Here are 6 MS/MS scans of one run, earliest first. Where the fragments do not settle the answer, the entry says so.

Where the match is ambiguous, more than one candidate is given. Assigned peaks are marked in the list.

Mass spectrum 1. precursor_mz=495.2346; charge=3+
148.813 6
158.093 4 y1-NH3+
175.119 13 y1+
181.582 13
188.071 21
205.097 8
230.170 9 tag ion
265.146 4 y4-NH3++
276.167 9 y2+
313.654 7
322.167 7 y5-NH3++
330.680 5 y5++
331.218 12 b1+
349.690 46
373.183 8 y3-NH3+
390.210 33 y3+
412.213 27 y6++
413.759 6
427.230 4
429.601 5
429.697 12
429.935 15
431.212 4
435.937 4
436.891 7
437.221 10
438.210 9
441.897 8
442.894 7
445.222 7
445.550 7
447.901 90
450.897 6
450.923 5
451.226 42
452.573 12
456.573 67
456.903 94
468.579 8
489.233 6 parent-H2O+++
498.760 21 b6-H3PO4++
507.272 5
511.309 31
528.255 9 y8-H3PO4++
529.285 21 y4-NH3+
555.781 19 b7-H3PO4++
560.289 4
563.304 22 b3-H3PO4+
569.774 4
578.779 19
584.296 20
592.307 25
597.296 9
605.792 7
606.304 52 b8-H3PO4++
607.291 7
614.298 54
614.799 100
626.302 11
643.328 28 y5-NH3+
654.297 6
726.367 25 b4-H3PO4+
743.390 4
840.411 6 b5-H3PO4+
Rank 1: [TMT6plex]-TYS[Phospho]YNRNTR (0.98)
Modifications: a TMT 6/10/11-plex tag on the N-terminus and phosphorylation on S3
Error: +0.0 ppm
Stretches of unproven order: Y2-S3, N5-R6

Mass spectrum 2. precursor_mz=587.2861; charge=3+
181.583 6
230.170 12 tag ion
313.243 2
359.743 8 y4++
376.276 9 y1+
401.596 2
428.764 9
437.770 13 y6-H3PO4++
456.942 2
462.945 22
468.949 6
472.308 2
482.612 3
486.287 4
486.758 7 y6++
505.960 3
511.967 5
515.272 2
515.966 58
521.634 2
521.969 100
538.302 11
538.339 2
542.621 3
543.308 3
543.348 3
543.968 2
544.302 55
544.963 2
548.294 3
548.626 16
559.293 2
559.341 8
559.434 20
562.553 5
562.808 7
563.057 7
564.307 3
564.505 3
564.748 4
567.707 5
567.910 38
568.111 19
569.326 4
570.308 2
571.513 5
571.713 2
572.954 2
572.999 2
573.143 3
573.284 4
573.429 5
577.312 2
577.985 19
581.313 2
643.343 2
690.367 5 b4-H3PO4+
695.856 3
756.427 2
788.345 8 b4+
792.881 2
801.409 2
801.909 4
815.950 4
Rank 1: [TMT6plex]-IYS[Phospho]DSS[Phospho]SRVK[TMT6plex] (0.60); [TMT6plex]-IYS[Phospho]DS[Phospho]SSRVK[TMT6plex] (0.15); [TMT6plex]-IYS[Phospho]DSSS[Phospho]RVK[TMT6plex] (0.10); another sequence or form (0.15)

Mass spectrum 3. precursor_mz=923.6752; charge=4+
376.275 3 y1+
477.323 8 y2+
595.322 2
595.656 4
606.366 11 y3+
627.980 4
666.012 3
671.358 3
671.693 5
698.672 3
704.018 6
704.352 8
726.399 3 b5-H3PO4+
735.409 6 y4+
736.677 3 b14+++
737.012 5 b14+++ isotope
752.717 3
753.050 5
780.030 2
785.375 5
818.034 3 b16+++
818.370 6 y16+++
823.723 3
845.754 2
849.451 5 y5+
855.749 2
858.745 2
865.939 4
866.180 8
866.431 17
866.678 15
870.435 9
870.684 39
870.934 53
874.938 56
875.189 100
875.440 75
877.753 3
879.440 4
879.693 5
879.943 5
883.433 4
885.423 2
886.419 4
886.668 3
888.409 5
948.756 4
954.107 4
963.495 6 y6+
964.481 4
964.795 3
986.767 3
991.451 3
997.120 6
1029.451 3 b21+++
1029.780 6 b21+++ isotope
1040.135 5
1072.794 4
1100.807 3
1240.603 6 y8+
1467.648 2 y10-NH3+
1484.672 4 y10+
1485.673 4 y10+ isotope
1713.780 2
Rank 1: [TMT6plex]-LQEGS[Phospho]VC[Carbamidomethyl]RS[Phospho]TK[TMT6plex]DIDEDNYNNEETK[TMT6plex] (0.55); [TMT6plex]-LQEGS[Phospho]VC[Carbamidomethyl]RST[Phospho]K[TMT6plex]DIDEDNYNNEETK[TMT6plex] (0.20); [TMT6plex]-LQEGSVC[Carbamidomethyl]RS[Phospho]T[Phospho]K[TMT6plex]DIDEDNYNNEETK[TMT6plex] (0.10)

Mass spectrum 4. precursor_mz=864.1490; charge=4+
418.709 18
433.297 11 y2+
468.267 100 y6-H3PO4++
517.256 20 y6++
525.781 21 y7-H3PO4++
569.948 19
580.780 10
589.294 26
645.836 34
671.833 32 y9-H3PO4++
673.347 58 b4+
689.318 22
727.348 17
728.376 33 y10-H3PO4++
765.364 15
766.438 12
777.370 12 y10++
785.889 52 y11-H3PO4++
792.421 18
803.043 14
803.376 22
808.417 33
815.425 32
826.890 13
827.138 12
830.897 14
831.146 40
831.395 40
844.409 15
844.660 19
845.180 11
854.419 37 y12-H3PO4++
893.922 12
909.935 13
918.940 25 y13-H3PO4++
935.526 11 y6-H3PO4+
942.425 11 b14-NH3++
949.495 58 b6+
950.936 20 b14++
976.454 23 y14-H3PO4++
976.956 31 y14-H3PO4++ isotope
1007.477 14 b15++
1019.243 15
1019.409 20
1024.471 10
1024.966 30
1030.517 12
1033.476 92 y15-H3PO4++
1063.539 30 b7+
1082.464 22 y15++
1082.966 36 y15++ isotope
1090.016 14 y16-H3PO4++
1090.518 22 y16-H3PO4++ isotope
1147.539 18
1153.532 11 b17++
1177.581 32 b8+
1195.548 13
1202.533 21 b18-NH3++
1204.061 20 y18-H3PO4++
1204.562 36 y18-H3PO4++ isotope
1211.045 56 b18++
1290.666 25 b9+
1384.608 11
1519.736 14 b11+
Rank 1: [TMT6plex]-QNSNYINNINDEHDIYEDNYS[Phospho]RGK[TMT6plex] (0.99)
Modifications: a TMT 6/10/11-plex tag on the N-terminus, phosphorylation on S21 and a TMT 6/10/11-plex tag on K24
Error: -0.2 ppm
Stretches of unproven order: Q1-N4, Y5-I6, N10-D11, E12-D14, Y16-E17, N19-R22, G23-K24

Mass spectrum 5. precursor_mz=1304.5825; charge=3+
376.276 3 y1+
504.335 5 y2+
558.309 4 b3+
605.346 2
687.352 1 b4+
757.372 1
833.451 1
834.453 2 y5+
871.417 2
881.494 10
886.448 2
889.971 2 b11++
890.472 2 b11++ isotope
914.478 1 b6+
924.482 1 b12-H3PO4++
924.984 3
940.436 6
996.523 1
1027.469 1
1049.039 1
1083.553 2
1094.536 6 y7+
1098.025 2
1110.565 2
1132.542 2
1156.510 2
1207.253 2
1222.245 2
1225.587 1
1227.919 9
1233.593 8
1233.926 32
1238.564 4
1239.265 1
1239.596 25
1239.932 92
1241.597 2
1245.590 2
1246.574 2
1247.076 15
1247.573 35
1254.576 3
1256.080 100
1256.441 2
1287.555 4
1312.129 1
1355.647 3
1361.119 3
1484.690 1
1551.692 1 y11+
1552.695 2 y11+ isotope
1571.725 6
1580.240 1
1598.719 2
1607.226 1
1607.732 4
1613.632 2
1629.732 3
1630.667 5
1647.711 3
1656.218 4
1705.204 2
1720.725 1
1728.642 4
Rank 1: [TMT6plex]-NVDEINTYEK[TMT6plex]NS[Phospho]TFS[Phospho]NNNDMETNDQK[TMT6plex] (0.55); [TMT6plex]-NVDEINTYEK[TMT6plex]NS[Phospho]T[Phospho]FSNNNDMETNDQK[TMT6plex] (0.20); [TMT6plex]-NVDEINT[Phospho]YEK[TMT6plex]NSTFS[Phospho]NNNDMETNDQK[TMT6plex] (0.10); another sequence or form (0.15)

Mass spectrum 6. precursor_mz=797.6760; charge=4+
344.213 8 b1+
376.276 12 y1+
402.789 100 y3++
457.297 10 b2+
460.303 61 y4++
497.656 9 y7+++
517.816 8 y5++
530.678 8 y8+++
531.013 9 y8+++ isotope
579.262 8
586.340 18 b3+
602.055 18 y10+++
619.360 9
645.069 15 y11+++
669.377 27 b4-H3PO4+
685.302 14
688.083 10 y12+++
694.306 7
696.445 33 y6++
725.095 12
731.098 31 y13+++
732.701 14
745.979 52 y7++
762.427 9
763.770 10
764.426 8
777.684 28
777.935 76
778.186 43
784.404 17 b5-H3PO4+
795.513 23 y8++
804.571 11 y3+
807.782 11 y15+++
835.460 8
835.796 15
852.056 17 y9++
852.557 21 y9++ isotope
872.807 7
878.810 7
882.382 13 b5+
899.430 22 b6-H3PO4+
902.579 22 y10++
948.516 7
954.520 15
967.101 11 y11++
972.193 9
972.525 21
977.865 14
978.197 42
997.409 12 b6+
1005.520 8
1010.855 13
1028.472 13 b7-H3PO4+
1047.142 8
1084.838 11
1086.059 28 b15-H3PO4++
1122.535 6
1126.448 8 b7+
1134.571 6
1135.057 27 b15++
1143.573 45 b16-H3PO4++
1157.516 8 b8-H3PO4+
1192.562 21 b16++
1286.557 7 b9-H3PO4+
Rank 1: [TMT6plex]-NIET[Phospho]DDEEETLVVK[TMT6plex]DDAK[TMT6plex]K[TMT6plex] (0.99)
Modifications: a TMT 6/10/11-plex tag on the N-terminus, phosphorylation on T4, a TMT 6/10/11-plex tag on K14, a TMT 6/10/11-plex tag on K18 and a TMT 6/10/11-plex tag on K19
Error: +0.9 ppm
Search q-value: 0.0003
Stretches of unproven order: A17-K18

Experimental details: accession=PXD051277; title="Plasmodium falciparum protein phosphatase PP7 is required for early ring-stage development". The specimen is from Plasmodium falciparum 3D7. The digesting enzyme was trypsin. Instrument = Orbitrap Eclipse; fragmentation = CID.